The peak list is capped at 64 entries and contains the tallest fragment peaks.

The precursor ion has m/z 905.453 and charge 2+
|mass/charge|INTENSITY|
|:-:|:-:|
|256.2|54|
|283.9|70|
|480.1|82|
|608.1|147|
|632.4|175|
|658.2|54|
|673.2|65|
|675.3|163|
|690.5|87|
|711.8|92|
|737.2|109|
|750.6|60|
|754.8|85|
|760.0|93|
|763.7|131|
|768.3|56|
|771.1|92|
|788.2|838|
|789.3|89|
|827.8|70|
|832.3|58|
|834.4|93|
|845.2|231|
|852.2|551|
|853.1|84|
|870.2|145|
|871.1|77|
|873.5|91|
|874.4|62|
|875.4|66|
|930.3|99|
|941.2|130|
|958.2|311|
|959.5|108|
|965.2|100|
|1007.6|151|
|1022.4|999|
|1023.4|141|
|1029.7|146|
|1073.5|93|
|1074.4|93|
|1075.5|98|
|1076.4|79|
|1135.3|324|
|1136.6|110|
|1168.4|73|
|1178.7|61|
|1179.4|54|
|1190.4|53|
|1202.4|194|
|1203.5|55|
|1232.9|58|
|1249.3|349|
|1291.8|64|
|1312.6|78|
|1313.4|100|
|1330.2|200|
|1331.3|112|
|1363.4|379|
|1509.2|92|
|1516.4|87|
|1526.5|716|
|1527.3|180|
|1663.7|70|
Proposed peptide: [Carbamidomethyl]-IIYNNLGIDEGAWM[Oxidation]K 65%; else another sequence or form 35%
Neutral mass: 1808.891 Da
Fragment annotation: y3 480.1 | y5 608.1 | y6 737.2 | y7 852.2 | y8 965.2 | y9 1022.4 | y10 1135.3 | y11 1249.3 | y12 1363.4 | y13 1526.5 | y13^2 763.7 | b2 283.9 | b5 675.3 | b6 788.2 | b7 845.2 | b8 958.2 | b9 1073.5 | b10 1202.4 | b12 1330.2 | b13 1516.4 | b14 1663.7 | y12-18^2 673.2 | y13-18^2 754.8 | b5-17 658.2 | b6-17 771.1 | b8-17 941.2 | b12-18 1312.6 | b12-17 1313.4 | a2 256.2 | a8 930.3 | b6 iso1 789.3 | y7 iso1 853.1 | y9 iso1 1023.4 | b10 iso1 1203.5 | b12 iso1 1331.3 | y13 iso1 1527.3

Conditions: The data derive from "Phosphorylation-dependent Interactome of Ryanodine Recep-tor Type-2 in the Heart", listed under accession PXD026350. The sample was sourced from Mus musculus. The peptides result from digestion with trypsin. Instrument used: LTQ Orbitrap Discovery. Fragmentation used: CID. Fragments were measured at unit resolution, so match them within 0.5 m/z.